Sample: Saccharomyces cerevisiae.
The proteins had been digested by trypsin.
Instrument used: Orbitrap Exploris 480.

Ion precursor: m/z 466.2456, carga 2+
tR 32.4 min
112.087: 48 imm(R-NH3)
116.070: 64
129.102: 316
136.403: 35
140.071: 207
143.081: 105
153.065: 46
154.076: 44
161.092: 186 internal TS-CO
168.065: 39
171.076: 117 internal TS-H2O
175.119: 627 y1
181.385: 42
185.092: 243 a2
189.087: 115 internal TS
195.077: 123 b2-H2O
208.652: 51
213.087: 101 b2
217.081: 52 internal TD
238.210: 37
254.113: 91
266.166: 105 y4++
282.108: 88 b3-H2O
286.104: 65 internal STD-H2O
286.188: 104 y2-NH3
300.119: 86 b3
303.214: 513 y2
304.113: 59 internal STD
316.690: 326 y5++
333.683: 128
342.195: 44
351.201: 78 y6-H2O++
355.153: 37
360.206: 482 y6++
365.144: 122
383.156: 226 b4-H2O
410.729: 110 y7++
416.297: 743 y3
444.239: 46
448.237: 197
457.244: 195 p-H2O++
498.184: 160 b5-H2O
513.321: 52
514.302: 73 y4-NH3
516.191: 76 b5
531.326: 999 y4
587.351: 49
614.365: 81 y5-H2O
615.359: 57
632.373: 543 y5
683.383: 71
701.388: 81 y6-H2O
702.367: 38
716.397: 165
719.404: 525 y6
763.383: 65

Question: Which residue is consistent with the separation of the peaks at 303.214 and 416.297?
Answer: The step is 113.083; leucine or isoleucine (L/I) has residue mass 113.084 and matches it.

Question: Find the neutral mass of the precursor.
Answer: From (m/z − 1.00728) × 2 we get 930.477 Da.

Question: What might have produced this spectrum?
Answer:
1. [Gln->pyro-Glu]-QTSTDIKR	99%

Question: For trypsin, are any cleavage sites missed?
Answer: The chain stayed uncut after K7, which makes 1.

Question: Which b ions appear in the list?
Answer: b2, b3 and b5.

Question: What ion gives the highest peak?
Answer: m/z 531.326 is identified as y4, representing the last 4 residues (DIKR), charge 1+.

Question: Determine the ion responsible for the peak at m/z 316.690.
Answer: Ion: y5++. m/z: 316.690. Corresponds to the last 5 residues (TDIKR), charge 2+.